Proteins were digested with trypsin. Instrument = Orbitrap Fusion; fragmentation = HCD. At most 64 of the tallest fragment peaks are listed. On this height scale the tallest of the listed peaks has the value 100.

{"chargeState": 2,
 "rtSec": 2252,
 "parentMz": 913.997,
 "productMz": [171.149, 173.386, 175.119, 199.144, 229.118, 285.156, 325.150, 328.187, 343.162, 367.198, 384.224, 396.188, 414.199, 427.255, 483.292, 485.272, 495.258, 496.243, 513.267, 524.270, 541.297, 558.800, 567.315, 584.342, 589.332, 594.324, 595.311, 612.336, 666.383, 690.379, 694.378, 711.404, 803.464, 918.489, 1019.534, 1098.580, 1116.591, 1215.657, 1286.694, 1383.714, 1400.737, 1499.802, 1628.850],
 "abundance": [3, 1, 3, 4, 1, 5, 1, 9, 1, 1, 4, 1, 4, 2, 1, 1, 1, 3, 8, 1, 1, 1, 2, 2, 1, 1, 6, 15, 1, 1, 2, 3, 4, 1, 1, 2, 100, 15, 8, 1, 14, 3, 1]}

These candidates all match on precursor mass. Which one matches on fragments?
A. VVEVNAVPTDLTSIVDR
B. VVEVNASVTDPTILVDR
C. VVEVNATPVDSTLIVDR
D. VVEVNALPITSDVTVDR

A - VVEVNAVPTDLTSIVDR. Series b and y, matched ions: 19 for A, 11 for B, 13 for C and 12 for D.

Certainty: 99%
Annotated peaks: 1116.591 is y10 | 1215.657 is y11 | 612.336 is b6 | 1400.737 is y13 | 328.187 is b3 | 1286.694 is y12 | 595.311 is b6-NH3 | 285.156 is internal VNA | 199.144 is b2 | 803.464 is y7 | 384.224 is internal VNAV | 414.199 is internal EVNA | 711.404 is b7 | 1499.802 is y14 | 171.149 is a2 | 175.119 is y1 | 1098.580 is y10-H2O | 427.255 is b4 | 694.378 is b7-NH3 | 584.342 is a6 | 1628.850 is y15 | 524.270 is b5-NH3 | 1019.534 is y9 | 541.297 is b5 | 229.118 is internal VE | 558.800 is y10 2+ | 325.150 is internal EVN-H2O | 485.272 is y4-NH3 | 343.162 is internal EVN | 594.324 is b6-H2O | 589.332 is y5 | 690.379 is y6 | 918.489 is y8 | 1383.714 is y13-NH3